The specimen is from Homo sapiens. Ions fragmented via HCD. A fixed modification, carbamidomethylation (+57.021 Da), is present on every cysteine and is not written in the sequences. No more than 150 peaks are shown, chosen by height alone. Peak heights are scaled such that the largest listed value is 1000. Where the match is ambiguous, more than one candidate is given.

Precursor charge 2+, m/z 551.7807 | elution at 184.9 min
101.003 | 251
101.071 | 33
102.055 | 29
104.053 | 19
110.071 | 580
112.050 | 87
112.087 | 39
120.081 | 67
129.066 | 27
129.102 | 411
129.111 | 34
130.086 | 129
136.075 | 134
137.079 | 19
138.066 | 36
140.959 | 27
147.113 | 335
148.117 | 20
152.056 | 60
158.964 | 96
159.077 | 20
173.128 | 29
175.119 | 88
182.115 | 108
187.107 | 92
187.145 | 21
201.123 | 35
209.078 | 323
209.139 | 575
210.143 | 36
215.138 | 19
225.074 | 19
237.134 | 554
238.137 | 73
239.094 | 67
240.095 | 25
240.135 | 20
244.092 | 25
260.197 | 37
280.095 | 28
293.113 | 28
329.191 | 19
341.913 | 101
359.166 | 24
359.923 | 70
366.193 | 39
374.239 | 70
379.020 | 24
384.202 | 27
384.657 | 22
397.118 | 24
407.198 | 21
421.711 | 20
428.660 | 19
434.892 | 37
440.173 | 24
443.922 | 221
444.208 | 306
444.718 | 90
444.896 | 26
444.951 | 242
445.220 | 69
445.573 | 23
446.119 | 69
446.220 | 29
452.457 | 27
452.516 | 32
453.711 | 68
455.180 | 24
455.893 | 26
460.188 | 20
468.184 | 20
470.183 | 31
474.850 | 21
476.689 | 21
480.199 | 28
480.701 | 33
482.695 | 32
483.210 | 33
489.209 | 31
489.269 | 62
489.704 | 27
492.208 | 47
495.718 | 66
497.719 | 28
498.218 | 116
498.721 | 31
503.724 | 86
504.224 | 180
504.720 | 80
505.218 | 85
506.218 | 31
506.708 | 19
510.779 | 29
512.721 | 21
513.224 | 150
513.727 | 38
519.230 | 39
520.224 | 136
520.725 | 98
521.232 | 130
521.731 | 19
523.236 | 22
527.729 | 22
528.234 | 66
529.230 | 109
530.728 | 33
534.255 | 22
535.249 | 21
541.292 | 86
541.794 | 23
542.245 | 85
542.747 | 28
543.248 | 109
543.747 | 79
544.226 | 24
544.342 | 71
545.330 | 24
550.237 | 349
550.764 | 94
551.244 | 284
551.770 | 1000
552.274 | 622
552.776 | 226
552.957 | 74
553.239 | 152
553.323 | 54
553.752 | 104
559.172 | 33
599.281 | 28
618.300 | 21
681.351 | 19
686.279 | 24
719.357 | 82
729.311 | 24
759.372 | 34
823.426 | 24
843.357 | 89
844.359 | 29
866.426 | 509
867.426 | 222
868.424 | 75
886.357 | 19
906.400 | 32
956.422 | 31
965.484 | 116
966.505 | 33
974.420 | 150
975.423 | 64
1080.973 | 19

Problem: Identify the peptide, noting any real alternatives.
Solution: {"HVFTEDNLK": "firm, 99%"}

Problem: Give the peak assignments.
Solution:
y1 147.113
y2 260.197
y3 374.239
y4 489.269
y6 719.357
y7 866.426
y8 965.484
b2 237.134
b3 384.202
b7 843.357
y1-H2O 129.102
y1-NH3 130.086
b3-H2O 366.193
a2 209.139
immonium E 102.055
immonium H 110.071
immonium F 120.081
y1 iso1 148.117
a2 iso1 210.143
b2 iso1 238.137
b7 iso1 844.359
y7 iso1 867.426
y7 iso2 868.424

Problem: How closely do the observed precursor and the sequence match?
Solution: The calculated m/z equals 551.7800; accordingly, the error equals +1.2 ppm.

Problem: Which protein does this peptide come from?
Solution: Amidophosphoribosyltransferase (PPAT, Q06203), residues 72 to 80.

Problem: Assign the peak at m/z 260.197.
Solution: The ion at m/z 260.197 is y2, corresponding to the last 2 residues (LK), charge 1+.

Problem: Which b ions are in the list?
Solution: b2, b3 and b7.